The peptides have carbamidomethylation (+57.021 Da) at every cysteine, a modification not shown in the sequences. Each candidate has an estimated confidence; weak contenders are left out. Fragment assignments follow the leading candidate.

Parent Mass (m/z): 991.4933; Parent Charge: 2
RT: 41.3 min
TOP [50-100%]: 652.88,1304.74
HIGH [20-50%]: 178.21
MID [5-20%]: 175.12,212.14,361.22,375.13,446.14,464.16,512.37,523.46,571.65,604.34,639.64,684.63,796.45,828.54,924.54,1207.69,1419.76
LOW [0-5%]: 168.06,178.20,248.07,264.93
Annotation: y1 +R (175.12); y3 +VS (361.22); y7 (796.45); y8 +K (924.54); y11 +PSV (1207.69); y11^2 (604.34); y12 +P (1304.74); y12^2 (652.88); y13 +D (1419.76); b4-18 (446.14); SC internal (248.07); CVD internal (375.13)
Leading candidate: DTSCVDPPSVKNAHIVSR, 0.90
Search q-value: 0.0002

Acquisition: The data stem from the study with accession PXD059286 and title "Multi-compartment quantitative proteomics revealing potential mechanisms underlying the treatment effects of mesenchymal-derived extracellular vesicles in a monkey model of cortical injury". The sample under study is from Macaca mulatta. Cleavage enzyme: trypsin. Fragment spectra were generated by HCD and measured on Orbitrap Fusion Lumos.